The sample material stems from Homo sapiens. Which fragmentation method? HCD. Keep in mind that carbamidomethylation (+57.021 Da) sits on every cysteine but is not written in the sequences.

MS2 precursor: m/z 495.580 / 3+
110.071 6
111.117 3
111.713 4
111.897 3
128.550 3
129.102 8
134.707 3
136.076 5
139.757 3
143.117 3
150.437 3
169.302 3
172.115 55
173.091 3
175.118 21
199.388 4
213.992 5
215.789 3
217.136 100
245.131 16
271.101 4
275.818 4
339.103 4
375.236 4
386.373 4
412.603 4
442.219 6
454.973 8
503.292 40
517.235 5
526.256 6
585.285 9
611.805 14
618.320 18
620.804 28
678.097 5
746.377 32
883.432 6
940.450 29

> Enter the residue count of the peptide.
Residue count: 13.

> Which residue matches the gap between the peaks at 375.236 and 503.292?
The step is 128.056; glutamine (Q) has residue mass 128.059 and matches it.

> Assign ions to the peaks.
110.071,H immonium
173.091,int(AT)
175.118,y1
217.136,a2
245.131,b2
375.236,y3
442.219,y7^2+
503.292,y4
585.285,y10^2+
618.320,y5
620.804,y11^2+
746.377,y6
883.432,y7
940.450,y8

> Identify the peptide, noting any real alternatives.
#1 MIATQGHQDQSIR - very strong

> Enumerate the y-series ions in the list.
y1, y3, y4, y5, y6, y7, y8, y10 and y11.

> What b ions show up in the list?
b2.

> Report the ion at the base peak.
For m/z 217.136, the assignment is a2: the first 2 residues (MI), charge 1+, minus CO.

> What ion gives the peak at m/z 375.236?
At m/z 375.236 the ion is y3, which denotes the last 3 residues (SIR), charge 1+.